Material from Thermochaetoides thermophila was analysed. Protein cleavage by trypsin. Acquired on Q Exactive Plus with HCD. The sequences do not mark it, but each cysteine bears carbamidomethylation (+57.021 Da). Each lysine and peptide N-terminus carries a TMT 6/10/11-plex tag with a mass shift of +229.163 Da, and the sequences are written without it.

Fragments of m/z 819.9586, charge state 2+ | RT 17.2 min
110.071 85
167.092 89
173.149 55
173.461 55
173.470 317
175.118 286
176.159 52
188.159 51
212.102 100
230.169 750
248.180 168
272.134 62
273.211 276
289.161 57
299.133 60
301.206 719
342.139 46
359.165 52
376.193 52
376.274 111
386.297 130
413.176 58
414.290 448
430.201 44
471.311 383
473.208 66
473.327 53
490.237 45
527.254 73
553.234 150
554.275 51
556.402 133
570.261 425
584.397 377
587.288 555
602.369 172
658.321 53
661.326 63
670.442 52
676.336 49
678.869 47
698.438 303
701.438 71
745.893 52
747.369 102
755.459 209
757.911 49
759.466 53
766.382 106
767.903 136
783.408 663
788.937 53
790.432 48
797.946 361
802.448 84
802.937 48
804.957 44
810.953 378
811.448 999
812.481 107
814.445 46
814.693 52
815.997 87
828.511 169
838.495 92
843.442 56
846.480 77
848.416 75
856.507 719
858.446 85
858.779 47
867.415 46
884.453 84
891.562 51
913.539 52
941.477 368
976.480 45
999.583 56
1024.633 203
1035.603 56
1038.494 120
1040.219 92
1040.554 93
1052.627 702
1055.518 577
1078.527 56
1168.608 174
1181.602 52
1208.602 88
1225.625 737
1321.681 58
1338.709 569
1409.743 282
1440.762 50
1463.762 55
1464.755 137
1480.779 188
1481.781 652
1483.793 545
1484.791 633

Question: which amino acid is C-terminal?
Residue: arginine (R).

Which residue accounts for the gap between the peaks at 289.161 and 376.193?
With a residue mass of 87.032, serine (S) matches the gap of 87.032.

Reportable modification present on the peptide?
None to report.

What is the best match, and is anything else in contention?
{"ALGLNGTPVPNSNR": "99%"}

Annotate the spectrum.
175.118 -> y1; 212.102 -> internal PN; 230.169 -> intact tag; 272.134 -> y2-NH3; 273.211 -> a1; 289.161 -> y2; 299.133 -> internal PNS; 301.206 -> b1; 359.165 -> y3-NH3; 376.193 -> y3; 386.297 -> a2; 413.176 -> internal PNSN; 414.290 -> b2; 471.311 -> b3; 473.208 -> y4-NH3; 490.237 -> y4; 556.402 -> a4; 570.261 -> y5-NH3; 584.397 -> b4; 587.288 -> y5; 670.442 -> a5; 698.438 -> b5; 755.459 -> b6; 766.382 -> y7-NH3; 783.408 -> y7; 810.953 -> p-H2O²⁺; 811.448 -> p-NH3²⁺; 828.511 -> a7; 838.495 -> b7-H2O; 856.507 -> b7; 884.453 -> y8; 941.477 -> y9; 1024.633 -> a9; 1035.603 -> b9-NH3; 1038.494 -> y10-NH3; 1052.627 -> b9; 1055.518 -> y10; 1168.608 -> y11; 1208.602 -> y12-NH3; 1225.625 -> y12; 1321.681 -> y13-NH3; 1338.709 -> y13

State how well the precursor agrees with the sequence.
The error is -1.6 ppm, given a calculated m/z of 819.9599.